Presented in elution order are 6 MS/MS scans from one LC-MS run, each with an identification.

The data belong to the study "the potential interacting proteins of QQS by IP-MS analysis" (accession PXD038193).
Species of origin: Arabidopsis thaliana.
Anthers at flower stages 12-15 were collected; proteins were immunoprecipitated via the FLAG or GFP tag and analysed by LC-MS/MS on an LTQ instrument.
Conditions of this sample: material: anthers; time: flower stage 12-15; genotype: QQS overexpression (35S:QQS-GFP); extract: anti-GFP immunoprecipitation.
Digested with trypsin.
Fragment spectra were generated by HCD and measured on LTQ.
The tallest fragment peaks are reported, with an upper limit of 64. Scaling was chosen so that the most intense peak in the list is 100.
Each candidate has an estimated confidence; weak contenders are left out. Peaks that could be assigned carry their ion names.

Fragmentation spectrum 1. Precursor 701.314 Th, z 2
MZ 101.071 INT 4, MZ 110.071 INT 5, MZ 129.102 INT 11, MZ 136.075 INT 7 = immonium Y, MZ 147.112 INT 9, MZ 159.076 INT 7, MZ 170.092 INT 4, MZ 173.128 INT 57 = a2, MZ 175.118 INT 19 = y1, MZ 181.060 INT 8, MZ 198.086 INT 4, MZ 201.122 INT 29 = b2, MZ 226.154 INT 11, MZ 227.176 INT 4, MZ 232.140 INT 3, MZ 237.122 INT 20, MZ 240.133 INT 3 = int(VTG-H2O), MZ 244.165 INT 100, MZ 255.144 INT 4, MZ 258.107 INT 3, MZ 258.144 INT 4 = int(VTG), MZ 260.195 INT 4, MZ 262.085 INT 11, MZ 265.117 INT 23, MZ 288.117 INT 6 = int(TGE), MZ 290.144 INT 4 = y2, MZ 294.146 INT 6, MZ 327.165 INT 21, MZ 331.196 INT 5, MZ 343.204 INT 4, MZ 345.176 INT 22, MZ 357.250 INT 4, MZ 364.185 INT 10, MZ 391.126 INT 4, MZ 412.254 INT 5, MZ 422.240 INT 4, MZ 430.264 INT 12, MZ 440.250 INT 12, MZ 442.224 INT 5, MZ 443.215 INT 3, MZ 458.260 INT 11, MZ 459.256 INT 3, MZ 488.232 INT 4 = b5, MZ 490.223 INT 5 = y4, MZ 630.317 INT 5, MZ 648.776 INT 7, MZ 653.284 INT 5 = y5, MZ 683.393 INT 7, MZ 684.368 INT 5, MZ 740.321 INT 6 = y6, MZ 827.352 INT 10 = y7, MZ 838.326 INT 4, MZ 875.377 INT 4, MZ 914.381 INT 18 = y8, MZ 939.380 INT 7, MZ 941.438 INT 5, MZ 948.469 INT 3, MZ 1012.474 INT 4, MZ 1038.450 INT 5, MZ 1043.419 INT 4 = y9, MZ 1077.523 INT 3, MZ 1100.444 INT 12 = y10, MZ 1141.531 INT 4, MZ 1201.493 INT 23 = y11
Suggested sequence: TVTGESSSYAEDR, firm
Modifications: none
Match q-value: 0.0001
Order not shown by the fragments: T1-V2, A10-E11

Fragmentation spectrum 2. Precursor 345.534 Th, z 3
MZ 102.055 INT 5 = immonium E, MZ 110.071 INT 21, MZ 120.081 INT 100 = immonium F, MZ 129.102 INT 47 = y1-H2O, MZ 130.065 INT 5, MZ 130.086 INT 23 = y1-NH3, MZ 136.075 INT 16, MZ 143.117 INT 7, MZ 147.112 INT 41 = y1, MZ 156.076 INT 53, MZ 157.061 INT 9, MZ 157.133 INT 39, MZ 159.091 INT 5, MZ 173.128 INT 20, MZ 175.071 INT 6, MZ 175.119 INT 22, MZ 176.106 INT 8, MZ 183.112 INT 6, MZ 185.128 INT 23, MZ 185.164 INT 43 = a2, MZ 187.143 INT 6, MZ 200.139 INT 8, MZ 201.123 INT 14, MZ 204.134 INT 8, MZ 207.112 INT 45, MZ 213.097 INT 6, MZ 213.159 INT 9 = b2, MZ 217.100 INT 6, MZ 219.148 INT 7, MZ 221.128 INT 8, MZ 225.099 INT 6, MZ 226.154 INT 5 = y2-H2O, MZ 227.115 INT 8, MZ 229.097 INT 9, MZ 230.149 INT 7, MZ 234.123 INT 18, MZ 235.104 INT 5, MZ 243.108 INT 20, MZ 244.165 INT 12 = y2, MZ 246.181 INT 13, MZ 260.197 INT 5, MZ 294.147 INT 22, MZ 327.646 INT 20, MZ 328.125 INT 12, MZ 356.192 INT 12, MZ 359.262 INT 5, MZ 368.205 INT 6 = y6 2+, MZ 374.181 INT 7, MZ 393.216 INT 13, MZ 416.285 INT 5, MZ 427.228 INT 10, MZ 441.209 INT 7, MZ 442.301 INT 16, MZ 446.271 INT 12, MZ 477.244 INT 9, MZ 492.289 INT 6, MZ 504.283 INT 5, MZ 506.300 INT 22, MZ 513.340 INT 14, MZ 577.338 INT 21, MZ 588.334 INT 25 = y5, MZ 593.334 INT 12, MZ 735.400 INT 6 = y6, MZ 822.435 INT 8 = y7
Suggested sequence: VISFSEKPK, firm
Modifications: none
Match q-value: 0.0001
Order not shown by the fragments: V1-I2, S5-K7

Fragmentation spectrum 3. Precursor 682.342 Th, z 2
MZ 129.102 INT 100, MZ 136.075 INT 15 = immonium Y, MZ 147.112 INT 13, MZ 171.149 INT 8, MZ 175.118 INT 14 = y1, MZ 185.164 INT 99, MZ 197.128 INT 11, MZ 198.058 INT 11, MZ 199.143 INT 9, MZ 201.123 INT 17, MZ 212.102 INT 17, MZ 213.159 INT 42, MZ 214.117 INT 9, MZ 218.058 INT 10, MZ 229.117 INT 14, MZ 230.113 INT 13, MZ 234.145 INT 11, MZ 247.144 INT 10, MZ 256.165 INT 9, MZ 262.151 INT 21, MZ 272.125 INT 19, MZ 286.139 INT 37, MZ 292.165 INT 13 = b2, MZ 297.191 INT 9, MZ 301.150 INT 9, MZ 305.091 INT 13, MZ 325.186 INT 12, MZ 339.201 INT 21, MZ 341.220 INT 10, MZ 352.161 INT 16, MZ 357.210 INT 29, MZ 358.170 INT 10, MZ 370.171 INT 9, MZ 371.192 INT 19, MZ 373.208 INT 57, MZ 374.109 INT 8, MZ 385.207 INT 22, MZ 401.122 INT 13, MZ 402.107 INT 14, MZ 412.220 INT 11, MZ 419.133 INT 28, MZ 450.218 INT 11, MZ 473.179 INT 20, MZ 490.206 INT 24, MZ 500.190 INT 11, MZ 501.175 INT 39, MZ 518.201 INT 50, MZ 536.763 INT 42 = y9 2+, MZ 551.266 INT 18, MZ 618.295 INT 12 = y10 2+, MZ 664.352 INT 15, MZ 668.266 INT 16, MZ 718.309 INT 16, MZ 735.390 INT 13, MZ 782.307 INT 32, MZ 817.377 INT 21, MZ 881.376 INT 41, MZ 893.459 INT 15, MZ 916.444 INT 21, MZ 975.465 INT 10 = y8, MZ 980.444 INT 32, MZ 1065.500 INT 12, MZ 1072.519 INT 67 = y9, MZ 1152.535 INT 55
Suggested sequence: KYPNEQMLGQR, good
Modifications: none
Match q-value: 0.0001
Order not shown by the fragments: N4-Q10

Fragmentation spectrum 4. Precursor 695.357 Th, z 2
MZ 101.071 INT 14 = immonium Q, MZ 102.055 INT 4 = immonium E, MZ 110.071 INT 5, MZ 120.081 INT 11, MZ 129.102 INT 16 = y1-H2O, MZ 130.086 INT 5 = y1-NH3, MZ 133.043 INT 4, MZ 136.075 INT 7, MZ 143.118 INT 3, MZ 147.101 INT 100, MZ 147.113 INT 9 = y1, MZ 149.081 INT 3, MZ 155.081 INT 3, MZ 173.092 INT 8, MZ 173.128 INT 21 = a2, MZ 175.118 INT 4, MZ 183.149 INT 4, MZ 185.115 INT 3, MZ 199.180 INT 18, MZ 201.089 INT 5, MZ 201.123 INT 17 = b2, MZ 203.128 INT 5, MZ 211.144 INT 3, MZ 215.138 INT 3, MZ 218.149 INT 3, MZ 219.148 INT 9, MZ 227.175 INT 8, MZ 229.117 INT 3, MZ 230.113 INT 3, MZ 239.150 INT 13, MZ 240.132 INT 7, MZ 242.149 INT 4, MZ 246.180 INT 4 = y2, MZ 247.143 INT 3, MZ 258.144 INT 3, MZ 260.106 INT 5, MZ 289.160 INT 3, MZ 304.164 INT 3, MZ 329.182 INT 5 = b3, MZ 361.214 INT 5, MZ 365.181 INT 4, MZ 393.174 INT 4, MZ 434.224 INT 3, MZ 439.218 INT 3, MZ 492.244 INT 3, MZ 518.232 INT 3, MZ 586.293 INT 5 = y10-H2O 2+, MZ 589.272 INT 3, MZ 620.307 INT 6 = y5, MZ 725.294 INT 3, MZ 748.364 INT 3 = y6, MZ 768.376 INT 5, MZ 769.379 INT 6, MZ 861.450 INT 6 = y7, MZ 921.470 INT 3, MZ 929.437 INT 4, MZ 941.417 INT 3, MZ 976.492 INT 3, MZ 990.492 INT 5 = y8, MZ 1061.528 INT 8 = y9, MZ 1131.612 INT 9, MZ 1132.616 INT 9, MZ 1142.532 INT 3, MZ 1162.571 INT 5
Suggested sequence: SLQAELQMQDVK, firm
Modifications: none
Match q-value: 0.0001
Order not shown by the fragments: S1-L2, M8-D10

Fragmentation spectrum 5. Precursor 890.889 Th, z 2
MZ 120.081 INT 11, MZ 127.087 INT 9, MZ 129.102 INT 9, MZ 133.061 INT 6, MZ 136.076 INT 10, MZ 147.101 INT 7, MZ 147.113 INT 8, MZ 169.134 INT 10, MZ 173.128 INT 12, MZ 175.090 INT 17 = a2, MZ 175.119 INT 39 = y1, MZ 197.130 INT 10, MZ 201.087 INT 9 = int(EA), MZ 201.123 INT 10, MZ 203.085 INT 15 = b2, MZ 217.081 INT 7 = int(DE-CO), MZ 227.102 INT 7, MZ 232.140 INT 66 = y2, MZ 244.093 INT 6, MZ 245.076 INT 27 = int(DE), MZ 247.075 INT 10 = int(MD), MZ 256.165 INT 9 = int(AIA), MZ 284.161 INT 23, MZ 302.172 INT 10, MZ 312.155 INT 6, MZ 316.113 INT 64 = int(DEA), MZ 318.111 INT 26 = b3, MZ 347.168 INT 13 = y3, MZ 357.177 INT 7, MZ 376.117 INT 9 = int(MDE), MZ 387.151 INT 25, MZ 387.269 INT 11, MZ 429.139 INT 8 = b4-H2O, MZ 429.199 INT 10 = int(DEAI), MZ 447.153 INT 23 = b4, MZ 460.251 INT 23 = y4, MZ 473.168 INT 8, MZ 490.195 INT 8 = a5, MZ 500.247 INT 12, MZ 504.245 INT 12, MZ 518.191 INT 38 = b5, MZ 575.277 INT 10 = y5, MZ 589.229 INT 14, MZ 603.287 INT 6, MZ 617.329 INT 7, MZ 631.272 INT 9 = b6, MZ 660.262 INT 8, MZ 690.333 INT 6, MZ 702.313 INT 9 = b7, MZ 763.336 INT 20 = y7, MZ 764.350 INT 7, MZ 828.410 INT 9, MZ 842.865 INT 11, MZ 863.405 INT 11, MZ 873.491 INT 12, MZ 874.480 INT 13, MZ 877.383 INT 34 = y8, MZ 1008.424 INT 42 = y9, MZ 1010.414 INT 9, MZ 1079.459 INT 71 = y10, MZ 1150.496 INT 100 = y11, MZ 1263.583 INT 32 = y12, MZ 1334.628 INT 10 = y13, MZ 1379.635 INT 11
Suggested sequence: AMDEAIAAMNGMDLDGR, firm
Modifications: none
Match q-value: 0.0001
Order not shown by the fragments: A1-M2, G11-M12

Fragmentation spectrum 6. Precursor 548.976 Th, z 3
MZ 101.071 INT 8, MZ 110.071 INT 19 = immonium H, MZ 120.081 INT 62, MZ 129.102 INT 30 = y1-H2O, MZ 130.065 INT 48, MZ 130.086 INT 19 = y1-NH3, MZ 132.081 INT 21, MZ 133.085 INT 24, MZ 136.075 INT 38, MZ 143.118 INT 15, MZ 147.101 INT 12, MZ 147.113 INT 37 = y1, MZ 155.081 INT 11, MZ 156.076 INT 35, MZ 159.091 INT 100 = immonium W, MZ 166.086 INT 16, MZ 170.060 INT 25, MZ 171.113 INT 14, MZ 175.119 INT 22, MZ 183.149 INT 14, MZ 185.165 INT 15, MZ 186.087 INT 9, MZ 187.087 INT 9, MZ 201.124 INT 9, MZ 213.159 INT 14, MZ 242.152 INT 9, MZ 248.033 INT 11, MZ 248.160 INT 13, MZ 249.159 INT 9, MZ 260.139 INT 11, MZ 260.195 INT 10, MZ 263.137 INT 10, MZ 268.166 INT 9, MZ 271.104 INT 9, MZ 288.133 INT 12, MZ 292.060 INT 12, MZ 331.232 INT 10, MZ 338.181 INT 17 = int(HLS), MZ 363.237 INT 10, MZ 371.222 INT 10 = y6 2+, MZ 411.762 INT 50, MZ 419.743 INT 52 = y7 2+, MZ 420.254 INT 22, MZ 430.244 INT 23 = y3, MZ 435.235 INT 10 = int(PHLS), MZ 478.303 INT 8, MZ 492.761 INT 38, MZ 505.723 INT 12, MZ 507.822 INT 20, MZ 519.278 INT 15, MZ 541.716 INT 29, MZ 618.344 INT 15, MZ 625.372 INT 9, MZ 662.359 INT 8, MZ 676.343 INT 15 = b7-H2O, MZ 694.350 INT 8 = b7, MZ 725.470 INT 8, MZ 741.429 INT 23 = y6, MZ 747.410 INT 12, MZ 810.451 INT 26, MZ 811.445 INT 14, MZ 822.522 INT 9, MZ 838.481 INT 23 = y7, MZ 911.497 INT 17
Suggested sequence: APHLSSTLPPTLPWK, good
Modifications: none
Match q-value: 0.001
Order not shown by the fragments: A1-T7, P10-L12, P13-W14